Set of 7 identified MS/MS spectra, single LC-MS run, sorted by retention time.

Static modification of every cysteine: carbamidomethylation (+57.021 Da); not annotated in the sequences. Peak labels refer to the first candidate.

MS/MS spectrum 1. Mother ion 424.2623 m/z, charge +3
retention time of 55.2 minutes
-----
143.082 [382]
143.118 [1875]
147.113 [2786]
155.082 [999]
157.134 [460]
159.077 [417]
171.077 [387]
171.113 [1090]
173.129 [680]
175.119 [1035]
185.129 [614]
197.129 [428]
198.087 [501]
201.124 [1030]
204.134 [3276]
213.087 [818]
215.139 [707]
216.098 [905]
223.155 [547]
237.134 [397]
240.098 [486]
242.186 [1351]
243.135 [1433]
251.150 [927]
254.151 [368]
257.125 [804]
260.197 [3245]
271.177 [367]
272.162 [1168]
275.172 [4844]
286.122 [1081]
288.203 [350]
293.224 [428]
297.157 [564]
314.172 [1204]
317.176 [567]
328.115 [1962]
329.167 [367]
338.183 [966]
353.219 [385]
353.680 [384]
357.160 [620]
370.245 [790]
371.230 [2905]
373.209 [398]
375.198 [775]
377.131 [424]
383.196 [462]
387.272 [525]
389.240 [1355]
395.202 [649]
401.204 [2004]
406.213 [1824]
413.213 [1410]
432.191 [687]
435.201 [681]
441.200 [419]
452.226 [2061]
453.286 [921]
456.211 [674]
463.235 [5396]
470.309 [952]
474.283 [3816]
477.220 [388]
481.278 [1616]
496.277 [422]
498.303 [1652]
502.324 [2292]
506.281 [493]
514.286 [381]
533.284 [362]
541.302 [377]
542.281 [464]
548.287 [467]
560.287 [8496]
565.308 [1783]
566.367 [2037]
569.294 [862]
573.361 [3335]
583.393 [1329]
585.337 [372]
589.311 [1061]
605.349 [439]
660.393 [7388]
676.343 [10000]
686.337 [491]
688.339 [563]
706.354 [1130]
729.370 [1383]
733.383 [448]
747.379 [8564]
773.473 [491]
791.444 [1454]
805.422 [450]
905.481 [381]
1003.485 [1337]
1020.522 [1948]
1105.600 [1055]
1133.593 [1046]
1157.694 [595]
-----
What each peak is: 147.11 is y(1) +K | 260.20 is y(2) +L | 389.24 is y(3) +E | 502.32 is y(4) +L | 573.36 is y(5) +A | 660.39 is y(6) +S | 773.47 is y(7) +I | 1157.69 is y(10) +KQQ | 242.19 is b(2) +LK | 370.25 is b(3) +Q | 498.30 is b(4) +Q | 371.23 is y(3)-18 | 353.22 is b(3)-17 | 481.28 is b(4)-17 | 470.31 is a(4) | 254.15 is int. ISA-18 | 272.16 is int. ISA | 314.17 is int. ALE | 401.20 is int. SALE
Plausible peptides:
1. LKQQISALELK 99%
Mods: none
Calculated monoisotopic mass: 1269.7656 Da
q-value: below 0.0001
Measured neutral mass: 1269.765 Da

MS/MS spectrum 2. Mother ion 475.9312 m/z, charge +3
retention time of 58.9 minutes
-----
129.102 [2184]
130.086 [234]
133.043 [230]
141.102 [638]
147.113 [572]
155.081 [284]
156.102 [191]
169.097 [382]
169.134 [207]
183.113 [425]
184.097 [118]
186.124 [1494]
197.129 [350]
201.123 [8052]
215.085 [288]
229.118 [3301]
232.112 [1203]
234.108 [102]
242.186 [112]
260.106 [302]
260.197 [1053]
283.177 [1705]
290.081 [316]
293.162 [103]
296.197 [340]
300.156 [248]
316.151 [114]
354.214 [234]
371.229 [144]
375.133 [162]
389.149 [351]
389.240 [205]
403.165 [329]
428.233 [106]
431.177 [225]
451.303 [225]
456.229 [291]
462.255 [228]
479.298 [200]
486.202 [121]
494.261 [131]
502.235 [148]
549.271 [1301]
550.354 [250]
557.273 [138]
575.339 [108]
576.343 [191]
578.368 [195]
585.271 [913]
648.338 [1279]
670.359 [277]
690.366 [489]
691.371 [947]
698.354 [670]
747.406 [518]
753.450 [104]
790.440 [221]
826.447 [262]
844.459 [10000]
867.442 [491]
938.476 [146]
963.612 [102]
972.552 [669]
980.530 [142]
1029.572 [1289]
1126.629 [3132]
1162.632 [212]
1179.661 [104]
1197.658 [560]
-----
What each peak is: 147.11 is y(1) +K | 260.20 is y(2) +L | 389.24 is y(3) +E | 549.27 is y(4) +C | 648.34 is y(5) +V | 747.41 is y(6) +V | 844.46 is y(7) +P | 972.55 is y(8) +K | 1029.57 is y(9) +G | 1126.63 is y(10) +P | 1197.66 is y(11) +A | 229.12 is b(2) +DL | 300.16 is b(3) +A | 129.10 is y(1)-18 | 130.09 is y(1)-17 | 242.19 is y(2)-18 | 371.23 is y(3)-18 | 826.45 is y(7)-18 | 1179.66 is y(11)-18 | 201.12 is a(2) | 141.10 is int. AP-28 | 155.08 is int. PG | 169.10 is int. AP | 169.13 is int. PV-28 | 186.12 is int. GK | 197.13 is int. PV | 232.11 is int. VC-28 | 260.11 is int. VC | 283.18 is int. PGK | 290.08 is int. CE | 296.20 is int. PVV | 354.21 is int. APGK | 389.15 is int. VCE | 403.17 is int. CEL | 456.23 is int. PVVC | 479.30 is int. PGKPV | 502.24 is int. VCEL | 578.37 is int. PGKPVV | 585.27 is int. PVVCE | 698.35 is int. PVVCEL | 133.04 is C(cam) immonium
Plausible peptides:
1. DLAPGKPVVCELK 99%
Mods: only the fixed ones
Calculated monoisotopic mass: 1424.7697 Da
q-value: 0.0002
Measured neutral mass: 1424.772 Da

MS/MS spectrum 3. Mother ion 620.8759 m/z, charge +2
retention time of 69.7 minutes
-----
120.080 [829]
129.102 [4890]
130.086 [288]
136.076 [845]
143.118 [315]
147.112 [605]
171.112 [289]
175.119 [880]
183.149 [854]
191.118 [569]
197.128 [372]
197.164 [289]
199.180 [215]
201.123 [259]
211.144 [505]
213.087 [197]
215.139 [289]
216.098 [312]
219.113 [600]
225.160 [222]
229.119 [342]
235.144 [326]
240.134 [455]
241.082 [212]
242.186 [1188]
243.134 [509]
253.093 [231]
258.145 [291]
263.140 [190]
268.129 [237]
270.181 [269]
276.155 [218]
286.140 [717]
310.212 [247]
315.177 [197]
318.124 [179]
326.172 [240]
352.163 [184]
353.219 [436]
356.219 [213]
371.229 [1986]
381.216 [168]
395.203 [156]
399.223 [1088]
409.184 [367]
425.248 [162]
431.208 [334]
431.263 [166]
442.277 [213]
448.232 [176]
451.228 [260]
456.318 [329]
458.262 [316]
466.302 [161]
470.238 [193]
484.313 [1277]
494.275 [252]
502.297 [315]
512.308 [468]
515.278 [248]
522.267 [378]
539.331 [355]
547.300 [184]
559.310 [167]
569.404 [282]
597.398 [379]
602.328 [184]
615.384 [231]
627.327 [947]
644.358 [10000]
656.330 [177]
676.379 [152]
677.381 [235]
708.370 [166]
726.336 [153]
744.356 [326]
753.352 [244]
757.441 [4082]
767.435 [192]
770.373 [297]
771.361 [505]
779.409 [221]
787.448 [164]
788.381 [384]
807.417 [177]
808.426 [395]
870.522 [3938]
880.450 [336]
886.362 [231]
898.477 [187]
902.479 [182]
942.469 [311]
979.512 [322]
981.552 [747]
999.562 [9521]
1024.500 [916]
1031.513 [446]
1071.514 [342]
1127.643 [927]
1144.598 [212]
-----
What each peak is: 175.12 is y(1) +R | 448.23 is y(3) +LC | 547.30 is y(4) +V | 644.36 is y(5) +P | 757.44 is y(6) +I | 870.52 is y(7) +I | 999.56 is y(8) +E | 1127.64 is y(9) +K | 242.19 is b(2) +LK | 371.23 is b(3) +E | 484.31 is b(4) +I | 597.40 is b(5) +I | 318.12 is y(2)-17 | 431.21 is y(3)-17 | 627.33 is y(5)-17 | 981.55 is y(8)-18 | 225.16 is b(2)-17 | 353.22 is b(3)-18 | 466.30 is b(4)-18 | 456.32 is a(4) | 569.40 is a(5) | 183.15 is int. IP-28 | 197.13 is int. PV | 211.14 is int. IP | 215.14 is int. EI-28 | 240.13 is int. KE-18 | 243.13 is int. EI | 258.15 is int. KE | 310.21 is int. IPV | 356.22 is int. EII
Plausible peptides:
1. LKEIIPVLCR 99%
Mods: only the fixed ones
Calculated monoisotopic mass: 1239.7373 Da
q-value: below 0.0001
Measured neutral mass: 1239.737 Da

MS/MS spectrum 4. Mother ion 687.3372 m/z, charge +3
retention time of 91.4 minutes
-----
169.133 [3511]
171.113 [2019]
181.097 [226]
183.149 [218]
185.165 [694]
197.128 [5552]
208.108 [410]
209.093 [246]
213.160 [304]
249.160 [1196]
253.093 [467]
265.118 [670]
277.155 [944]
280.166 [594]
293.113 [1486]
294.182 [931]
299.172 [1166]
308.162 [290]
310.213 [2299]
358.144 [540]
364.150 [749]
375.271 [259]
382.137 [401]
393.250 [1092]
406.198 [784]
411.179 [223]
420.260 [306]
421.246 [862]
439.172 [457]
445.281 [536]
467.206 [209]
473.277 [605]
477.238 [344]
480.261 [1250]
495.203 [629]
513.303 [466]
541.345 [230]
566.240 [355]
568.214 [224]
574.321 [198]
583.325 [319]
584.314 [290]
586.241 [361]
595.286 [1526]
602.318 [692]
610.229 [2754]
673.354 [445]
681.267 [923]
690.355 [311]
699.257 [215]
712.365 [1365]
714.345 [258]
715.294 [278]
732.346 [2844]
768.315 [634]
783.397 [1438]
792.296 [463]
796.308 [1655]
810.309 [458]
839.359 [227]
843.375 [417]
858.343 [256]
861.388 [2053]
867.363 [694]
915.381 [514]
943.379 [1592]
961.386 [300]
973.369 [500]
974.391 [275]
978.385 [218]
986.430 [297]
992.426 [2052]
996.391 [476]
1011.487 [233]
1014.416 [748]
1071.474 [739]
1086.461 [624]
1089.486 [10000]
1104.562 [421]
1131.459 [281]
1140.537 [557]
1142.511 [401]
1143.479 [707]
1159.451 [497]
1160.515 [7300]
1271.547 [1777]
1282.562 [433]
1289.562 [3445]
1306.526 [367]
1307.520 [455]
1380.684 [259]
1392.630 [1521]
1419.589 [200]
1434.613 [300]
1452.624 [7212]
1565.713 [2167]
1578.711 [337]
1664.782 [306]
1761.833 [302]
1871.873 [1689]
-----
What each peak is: 294.18 is y(2) +FK | 480.26 is y(3) +W | 595.29 is y(4) +D | 732.35 is y(5) +H | 861.39 is y(6) +E | 992.43 is y(7) +M | 1089.49 is y(8) +P | 1160.52 is y(9) +A | 1289.56 is y(10) +E | 1452.62 is y(11) +Y | 1565.71 is y(12) +I | 1664.78 is y(13) +V | 1761.83 is y(14) +P | 171.11 is b(2) +GI | 299.17 is b(3) +Q | 277.16 is y(2)-17 | 843.38 is y(6)-18 | 1071.47 is y(8)-18 | 1142.51 is y(9)-18 | 1271.55 is y(10)-18 | 1434.61 is y(11)-18 | 1871.87 is y(15)-18 | 169.13 is int. PV-28 | 185.17 is int. VI-28 | 197.13 is int. PV | 213.16 is int. VI | 253.09 is int. HD | 265.12 is int. YE-28 | 293.11 is int. YE | 310.21 is int. PVI | 358.14 is int. PME | 364.15 is int. YEA | 382.14 is int. EHD | 406.20 is int. IYE | 439.17 is int. HDW | 473.28 is int. PVIY | 495.20 is int. PMEH | 568.21 is int. EHDW | 586.24 is int. HDWF | 602.32 is int. PVIYE | 610.23 is int. PMEHD | 673.35 is int. PVIYEA | 796.31 is int. PMEHDW
Plausible peptides:
1. GIQPVIYEAPMEHDWFK 99%
Mods: none
Calculated monoisotopic mass: 2058.9873 Da
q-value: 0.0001
Measured neutral mass: 2058.990 Da

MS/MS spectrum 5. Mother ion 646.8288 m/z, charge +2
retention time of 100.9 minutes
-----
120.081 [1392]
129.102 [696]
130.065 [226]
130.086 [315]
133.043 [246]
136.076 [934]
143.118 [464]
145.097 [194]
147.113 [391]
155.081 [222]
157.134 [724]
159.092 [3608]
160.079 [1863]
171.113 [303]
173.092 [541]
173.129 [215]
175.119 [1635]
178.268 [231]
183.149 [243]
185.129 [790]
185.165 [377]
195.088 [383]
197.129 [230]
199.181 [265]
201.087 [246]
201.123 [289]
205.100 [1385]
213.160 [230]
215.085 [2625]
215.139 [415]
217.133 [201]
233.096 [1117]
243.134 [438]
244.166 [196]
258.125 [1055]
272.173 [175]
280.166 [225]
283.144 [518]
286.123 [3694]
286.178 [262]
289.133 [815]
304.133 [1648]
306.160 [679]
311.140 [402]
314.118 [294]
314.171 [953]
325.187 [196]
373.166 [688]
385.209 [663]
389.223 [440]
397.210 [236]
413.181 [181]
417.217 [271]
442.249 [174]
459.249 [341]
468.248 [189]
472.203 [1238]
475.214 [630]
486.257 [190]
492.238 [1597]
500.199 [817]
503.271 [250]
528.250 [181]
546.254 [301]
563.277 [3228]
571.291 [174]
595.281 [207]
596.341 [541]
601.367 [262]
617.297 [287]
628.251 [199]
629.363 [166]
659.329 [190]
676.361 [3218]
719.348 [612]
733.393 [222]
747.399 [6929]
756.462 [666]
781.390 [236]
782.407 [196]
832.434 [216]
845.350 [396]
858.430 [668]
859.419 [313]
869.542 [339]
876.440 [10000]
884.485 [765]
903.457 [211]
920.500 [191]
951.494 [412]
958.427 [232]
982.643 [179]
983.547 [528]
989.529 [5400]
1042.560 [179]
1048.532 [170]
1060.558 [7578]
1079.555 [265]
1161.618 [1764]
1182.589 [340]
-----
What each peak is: 175.12 is y(1) +R | 306.16 is y(2) +M | 492.24 is y(3) +W | 563.28 is y(4) +A | 676.36 is y(5) +I | 747.40 is y(6) +A | 876.44 is y(7) +E | 989.53 is y(8) +L | 1060.56 is y(9) +A | 1161.62 is y(10) +T | 233.10 is b(2) +MT | 304.13 is b(3) +A | 417.22 is b(4) +L | 617.30 is b(6) +EA | 289.13 is y(2)-17 | 475.21 is y(3)-17 | 659.33 is y(5)-17 | 858.43 is y(7)-18 | 859.42 is y(7)-17 | 486.26 is y(8)-18(2+) | 1042.56 is y(9)-18 | 215.09 is b(2)-18 | 286.12 is b(3)-18 | 528.25 is b(5)-18 | 205.10 is a(2) | 389.22 is a(4) | 145.10 is int. TA-28 | 155.08 is int. TA-18 | 157.13 is int. AL-28 | 173.09 is int. TA | 185.13 is int. AL | 201.09 is int. EA | 215.14 is int. LE-28 | 243.13 is int. LE | 258.13 is int. AW | 286.18 is int. TAL | 314.17 is int. ALE | 385.21 is int. ALEA | 442.25 is int. AIAW | 159.09 is W immonium
Plausible peptides:
1. MTALEAIAWMR 99%
Mods: none
Calculated monoisotopic mass: 1291.6417 Da
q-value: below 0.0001
Measured neutral mass: 1291.643 Da

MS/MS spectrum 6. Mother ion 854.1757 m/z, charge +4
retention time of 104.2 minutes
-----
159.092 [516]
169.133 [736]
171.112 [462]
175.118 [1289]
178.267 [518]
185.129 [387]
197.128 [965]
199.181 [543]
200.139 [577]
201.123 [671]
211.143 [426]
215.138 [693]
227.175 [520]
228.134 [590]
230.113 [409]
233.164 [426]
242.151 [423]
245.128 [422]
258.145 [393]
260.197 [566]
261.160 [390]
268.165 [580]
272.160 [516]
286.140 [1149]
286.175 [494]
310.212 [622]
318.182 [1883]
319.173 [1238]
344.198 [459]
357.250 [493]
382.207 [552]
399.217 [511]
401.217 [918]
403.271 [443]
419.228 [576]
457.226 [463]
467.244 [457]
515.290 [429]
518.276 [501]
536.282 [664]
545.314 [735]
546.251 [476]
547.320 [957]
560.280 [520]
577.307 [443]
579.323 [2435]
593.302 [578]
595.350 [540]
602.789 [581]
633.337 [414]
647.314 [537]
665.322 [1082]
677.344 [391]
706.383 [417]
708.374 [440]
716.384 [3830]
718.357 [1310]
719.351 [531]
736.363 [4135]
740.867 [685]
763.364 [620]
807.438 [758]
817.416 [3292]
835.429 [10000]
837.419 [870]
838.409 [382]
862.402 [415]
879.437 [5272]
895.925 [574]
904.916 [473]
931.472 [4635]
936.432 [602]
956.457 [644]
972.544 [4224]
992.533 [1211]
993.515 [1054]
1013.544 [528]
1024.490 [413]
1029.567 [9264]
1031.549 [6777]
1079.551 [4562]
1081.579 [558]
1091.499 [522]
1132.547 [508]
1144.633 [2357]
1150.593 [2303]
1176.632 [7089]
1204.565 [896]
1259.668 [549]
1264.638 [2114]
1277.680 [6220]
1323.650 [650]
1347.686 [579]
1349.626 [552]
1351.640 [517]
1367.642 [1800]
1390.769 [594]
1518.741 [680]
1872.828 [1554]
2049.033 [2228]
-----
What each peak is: 175.12 is y(1) +R | 319.17 is y(3) +GS | 579.32 is y(5) +LF | 716.38 is y(6) +H | 879.44 is y(7) +Y | 992.53 is y(8) +I | 1079.55 is y(9) +S | 1150.59 is y(10) +A | 1264.64 is y(11) +N | 763.36 is y(13)(2+) +NM(ox) | 936.43 is y(17)(2+) | 399.22 is b(4) | 536.28 is b(5) +H | 665.32 is b(6) +E | 736.36 is b(7) +A | 835.43 is b(8) +V | 1031.55 is b(10) +PV | 1144.63 is b(11) +L | 1132.55 is b(22)(2+) | 245.13 is y(2)-17 | 1518.74 is y(14)-64 | 518.28 is b(5)-18 | 647.31 is b(6)-18 | 718.36 is b(7)-18 | 817.42 is b(8)-18 | 1013.54 is b(10)-18 | 706.38 is b(14)-18(2+) | 215.14 is a(2) | 272.16 is a(3) | 807.44 is a(8) | 169.13 is int. VP-28 | 171.11 is int. IG | 197.13 is int. VP | 199.18 is int. LL-28 | 201.12 is int. SI | 227.18 is int. LL | 233.16 is int. LF-28 | 261.16 is int. LF | 268.17 is int. AVP | 286.14 is int. LGD | 310.21 is int. PVL | 318.18 is int. LFG
Plausible peptides:
1. EIGVHEAVPVLLGDIDSSGNM(ox)NASIYHLFGSR 99%
Mods: oxidation on M21
Calculated monoisotopic mass: 3412.6722 Da
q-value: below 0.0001
Measured neutral mass: 3412.674 Da

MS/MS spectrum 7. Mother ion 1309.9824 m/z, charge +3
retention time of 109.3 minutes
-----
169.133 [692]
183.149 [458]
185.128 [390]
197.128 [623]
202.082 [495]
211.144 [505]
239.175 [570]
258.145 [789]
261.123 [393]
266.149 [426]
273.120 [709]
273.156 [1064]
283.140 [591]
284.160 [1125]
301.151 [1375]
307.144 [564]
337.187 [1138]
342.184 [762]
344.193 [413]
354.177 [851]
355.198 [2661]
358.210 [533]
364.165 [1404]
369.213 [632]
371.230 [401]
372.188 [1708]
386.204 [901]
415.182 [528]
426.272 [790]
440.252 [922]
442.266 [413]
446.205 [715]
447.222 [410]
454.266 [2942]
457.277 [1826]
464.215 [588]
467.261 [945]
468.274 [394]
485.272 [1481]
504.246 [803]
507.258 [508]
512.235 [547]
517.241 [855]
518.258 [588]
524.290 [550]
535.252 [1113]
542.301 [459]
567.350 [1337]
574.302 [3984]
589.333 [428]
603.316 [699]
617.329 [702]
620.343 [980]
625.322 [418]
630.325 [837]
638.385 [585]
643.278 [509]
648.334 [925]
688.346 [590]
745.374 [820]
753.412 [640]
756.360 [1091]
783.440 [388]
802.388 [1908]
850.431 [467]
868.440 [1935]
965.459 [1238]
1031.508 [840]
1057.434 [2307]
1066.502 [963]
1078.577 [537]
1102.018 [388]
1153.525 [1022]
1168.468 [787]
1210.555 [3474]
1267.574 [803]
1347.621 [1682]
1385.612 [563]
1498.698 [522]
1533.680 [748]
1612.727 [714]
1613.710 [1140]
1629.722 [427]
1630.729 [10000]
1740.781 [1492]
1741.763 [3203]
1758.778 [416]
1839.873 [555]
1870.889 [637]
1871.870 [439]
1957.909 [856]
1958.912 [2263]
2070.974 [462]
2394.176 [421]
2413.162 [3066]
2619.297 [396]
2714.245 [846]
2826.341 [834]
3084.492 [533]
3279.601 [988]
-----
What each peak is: 307.14 is y(2) +CK | 364.17 is y(3) +G | 574.30 is y(5) +PL | 688.35 is y(6) +N | 802.39 is y(8) +GG | 965.46 is y(9) +Y | 1066.50 is y(10) +T | 1153.53 is y(11) +S | 1210.56 is y(12) +G | 1347.62 is y(13) +H | 1533.68 is y(15) +GE | 1630.73 is y(16) +P | 1758.78 is y(17) +Q | 1871.87 is y(18) +I | 1958.91 is y(19) +S | 1102.02 is y(21)(2+) +ML | 2413.16 is y(23) +PI | 2714.25 is y(26) +ADD | 3084.49 is y(30) | 185.13 is b(2) +AL | 386.20 is b(5) +SGG | 485.27 is b(6) +V | 648.33 is b(7) +Y | 1612.73 is y(16)-18 | 1613.71 is y(16)-17 | 1740.78 is y(17)-18 | 1741.76 is y(17)-17 | 467.26 is b(6)-18 | 630.33 is b(7)-18 | 358.21 is a(5) | 457.28 is a(6) | 620.34 is a(7) | 169.13 is int. PV-28 | 183.15 is int. PI-28 | 197.13 is int. PV | 202.08 is int. SGG | 211.14 is int. PI | 258.15 is int. LSG | 261.12 is int. YP | 266.15 is int. PVS-18 | 283.14 is int. QPG | 284.16 is int. PVS | 301.15 is int. SGGV | 342.18 is int. PIM | 355.20 is int. PVSA | 371.23 is int. SAVL | 415.18 is int. LADD | 442.27 is int. LSIQ | 447.22 is int. YPVS | 454.27 is int. PVSAV | 542.30 is int. PIMLS | 567.35 is int. PVSAVL
Plausible peptides:
1. ALSGGVYPVSAVLADDPIMLSIQPGEHGSTYGGNPLGCK 99%
Mods: only the fixed ones
Calculated monoisotopic mass: 3926.9183 Da
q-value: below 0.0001
Measured neutral mass: 3926.925 Da

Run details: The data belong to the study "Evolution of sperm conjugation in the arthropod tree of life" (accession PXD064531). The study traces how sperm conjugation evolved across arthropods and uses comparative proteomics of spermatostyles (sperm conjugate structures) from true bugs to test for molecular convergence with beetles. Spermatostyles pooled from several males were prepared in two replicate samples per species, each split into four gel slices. The sample: organism: Cuerna striata; material: spermatostyles (pooled from several males); extract: SDS-PAGE gel slice, in-gel tryptic digest; fraction: gel slice 3. The protease here was trypsin. Analysis was carried out on Orbitrap Fusion Lumos.